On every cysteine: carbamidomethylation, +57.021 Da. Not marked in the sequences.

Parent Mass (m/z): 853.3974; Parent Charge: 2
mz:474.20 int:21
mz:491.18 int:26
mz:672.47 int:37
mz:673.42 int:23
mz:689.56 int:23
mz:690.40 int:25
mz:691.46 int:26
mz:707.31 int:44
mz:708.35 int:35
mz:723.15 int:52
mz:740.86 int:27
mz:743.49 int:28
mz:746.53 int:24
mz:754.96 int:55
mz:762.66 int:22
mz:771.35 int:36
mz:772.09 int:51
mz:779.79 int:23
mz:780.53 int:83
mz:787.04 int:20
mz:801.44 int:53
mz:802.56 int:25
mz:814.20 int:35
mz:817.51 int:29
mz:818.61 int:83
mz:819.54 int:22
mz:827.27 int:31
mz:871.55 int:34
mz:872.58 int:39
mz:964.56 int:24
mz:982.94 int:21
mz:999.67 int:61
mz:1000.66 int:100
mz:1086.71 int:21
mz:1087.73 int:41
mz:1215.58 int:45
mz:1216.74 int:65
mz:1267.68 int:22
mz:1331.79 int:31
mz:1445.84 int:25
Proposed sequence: VVLKSDTQQSEDNNE
Assignment confidence: 99%
Elemental formula: C68H112N20O31 | Error: +0.0 ppm | Intensity explained: 22% | Backbone bonds with an ion: 6 of 14 | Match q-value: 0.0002 | Protein: Ankyrin-2 (Ank2, Q8C8R3) | Location: 3884-3898 | Taxon: Mus musculus | Precursor neutral mass: 1704.780 Da
Fragment assignments: 474.20 (y4-NH3+), 491.18 (y4+), 707.31 (y6+), 723.15 (b13++), 743.49 (b7+), 871.55 (b8+), 999.67 (b9+), 1086.71 (b10+), 1215.58 (b11+)

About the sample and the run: Species listed for the study: Mus musculus and Rattus norvegicus. Conditions of this sample: material: brain membrane fraction; treatment: affinity purification with anti-RTN4R; method: Orbitrap Elite, CID top10. Enzymatic digestion was performed using trypsin. Fragment tolerance: 0.5 m/z.